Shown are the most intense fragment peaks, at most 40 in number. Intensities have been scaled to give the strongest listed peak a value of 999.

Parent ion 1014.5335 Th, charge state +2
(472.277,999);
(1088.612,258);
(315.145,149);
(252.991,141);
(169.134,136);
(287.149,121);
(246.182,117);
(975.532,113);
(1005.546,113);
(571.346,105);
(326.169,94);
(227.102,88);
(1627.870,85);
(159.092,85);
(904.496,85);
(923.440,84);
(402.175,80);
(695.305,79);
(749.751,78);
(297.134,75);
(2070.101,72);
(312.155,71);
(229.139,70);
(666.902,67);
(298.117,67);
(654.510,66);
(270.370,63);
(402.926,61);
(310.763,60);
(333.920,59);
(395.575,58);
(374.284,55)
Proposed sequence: QWSPVDNIIAFWVPEVK (0.99)
Modified residues: none | Molecular formula: C98H142N22O25 | Error: +0.4 ppm | Bonds covered: 8 of 16 | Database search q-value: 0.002 | Protein: RRM domain-containing protein (NEMVEDRAFT_v1g113484, A7SCN6) | Position in protein: 305-321 | Species: Nematostella vectensis
Fragment annotation: imm W (159.092), int PE (227.102), y2 (246.182), a2 (287.149), b2-H2O (297.134), b2-NH3 (298.117), int PVD (312.155), b2 (315.145), int VPE (326.169), b3 (402.175), y4 (472.277), y5 (571.346), y7 (904.496), y8 (975.532), y9 (1088.612)

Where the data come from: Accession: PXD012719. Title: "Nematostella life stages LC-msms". Material from Nematostella vectensis was analysed. Peptides were generated by digestion with trypsin. Instrument for these spectra: Q Exactive. Fragment peaks have been charge-reduced to 1+ wherever their charge could be determined.